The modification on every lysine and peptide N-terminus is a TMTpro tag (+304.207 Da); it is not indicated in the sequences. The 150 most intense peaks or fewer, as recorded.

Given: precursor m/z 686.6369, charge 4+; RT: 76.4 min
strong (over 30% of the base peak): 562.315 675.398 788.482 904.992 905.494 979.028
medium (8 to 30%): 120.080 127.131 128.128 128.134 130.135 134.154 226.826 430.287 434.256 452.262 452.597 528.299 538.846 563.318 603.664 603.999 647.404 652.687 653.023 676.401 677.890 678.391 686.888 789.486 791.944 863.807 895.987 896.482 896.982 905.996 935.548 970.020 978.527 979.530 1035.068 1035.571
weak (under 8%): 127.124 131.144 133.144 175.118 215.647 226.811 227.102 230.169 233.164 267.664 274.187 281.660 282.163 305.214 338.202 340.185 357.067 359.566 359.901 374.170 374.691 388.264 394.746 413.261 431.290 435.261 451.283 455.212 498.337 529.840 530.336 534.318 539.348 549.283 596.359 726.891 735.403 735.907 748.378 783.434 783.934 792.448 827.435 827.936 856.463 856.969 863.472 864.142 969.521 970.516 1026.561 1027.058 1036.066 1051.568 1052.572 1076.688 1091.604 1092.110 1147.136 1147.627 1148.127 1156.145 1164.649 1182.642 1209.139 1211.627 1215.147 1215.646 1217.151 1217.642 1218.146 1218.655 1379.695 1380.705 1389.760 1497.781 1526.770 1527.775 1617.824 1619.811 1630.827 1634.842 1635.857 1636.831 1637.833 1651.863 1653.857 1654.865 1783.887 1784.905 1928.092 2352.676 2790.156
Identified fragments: 120.080 (immonium F); 127.124 (tag reporter); 127.131 (tag reporter); 128.128 (tag reporter); 128.134 (tag reporter); 130.135 (tag reporter); 131.144 (tag reporter); 133.144 (tag reporter); 134.154 (tag reporter); 175.118 (y1+); 215.647 (y3++); 227.102 (int(PE)); 274.187 (y2+); 305.214 (tag ion); 340.185 (int(PEI)); 359.566 (y6+++); 359.901 (y6+++ isotope); 374.170 (int(FPE)); 413.261 (y3-NH3+); 430.287 (y3+); 431.290 (y3+ isotope); 434.256 (b1+); 435.261 (b1+ isotope); 452.262 (y8+++); 452.597 (y8+++ isotope); 455.212 (int(PEID)); 528.299 (y10+++); 529.840 (y6-H2O++); 534.318 (a2+); 538.846 (y6++); 539.348 (y6++ isotope); 562.315 (b2+); 563.318 (b2+ isotope); 596.359 (y7++); 603.664 (y12+++); 603.999 (y12+++ isotope); 647.404 (a3+); 652.687 (y13+++); 653.023 (y13+++ isotope); 675.398 (b3+); 676.401 (b3+ isotope); 677.890 (y8++); 678.391 (y8++ isotope); 726.891 (y9-NH3++); 735.403 (y9++); 735.907 (y9++ isotope); 783.434 (y10-NH3++); 783.934 (y10-NH3++ isotope); 788.482 (b4+); 789.486 (b4+ isotope); 791.944 (y10++); 792.448 (y10++ isotope); 856.463 (y11++); 856.969 (y11++ isotope); 895.987 (y12-H2O++); 896.482 (y12-NH3++); 896.982 (y12-NH3++ isotope); 904.992 (y12++); 905.494 (y12++ isotope); 905.996 (y12++ 2nd isotope); 935.548 (b5+); 969.521 (y13-H2O++); 970.020 (y13-NH3++); 970.516 (y13-NH3++ isotope); 978.527 (y13++); 979.028 (y13++ isotope); 979.530 (y13++ 2nd isotope); 1026.561 (y14-NH3++); 1027.058 (y14-NH3++ isotope); 1035.068 (y14++); 1035.571 (y14++ isotope); 1036.066 (y14++ 2nd isotope); 1076.688 (y6+); 1091.604 (y15++); 1092.110 (y15++ isotope); 1147.136 (y16-NH3++); 1389.760 (b9+)
Sequence: EQIIFPEIDYDKVDRVR [0.99]
Elemental formula: C112[13C]14H201N27[15N]4O36
Theoretical neutral mass: 2742.5202 Da
Mass error: -0.6 ppm
Matched intensity: 87%
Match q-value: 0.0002
Stretches of unproven order: K12-D14
Likely co-fragmented peptide: EDAQFITWEHPLIR [z=3] - 498.337 (y4+); 549.283 (b2+); 748.378 (b4+); 1051.568 (y8+); 1164.649 (y9+)

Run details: Protein cleavage by trypsin. Spectrometer: Orbitrap Fusion Lumos.